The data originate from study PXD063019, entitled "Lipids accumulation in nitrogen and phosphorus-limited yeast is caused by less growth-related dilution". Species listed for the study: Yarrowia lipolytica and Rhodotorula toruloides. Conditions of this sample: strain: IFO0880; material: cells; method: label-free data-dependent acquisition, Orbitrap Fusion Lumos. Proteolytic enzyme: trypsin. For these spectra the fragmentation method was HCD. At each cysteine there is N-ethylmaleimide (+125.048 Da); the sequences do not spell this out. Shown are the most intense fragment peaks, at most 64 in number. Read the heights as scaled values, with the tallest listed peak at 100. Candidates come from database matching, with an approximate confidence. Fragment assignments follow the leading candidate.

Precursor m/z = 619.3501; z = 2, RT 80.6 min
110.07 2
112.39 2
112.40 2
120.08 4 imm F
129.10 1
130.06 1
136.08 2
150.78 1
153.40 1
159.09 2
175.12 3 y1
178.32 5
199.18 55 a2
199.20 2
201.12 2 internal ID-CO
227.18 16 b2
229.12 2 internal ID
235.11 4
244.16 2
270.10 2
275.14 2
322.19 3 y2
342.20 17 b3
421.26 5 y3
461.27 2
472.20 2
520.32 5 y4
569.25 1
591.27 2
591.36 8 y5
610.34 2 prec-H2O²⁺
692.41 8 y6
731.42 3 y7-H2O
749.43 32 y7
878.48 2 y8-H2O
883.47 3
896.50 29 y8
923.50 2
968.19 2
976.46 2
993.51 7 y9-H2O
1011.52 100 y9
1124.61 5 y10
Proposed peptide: LIDFGTAVVFR
How sure: confident
Formula: C59H92N14O15
Precursor error: -0.8 ppm
Bond coverage: 10 of 10
Order not fixed by the main ion series: none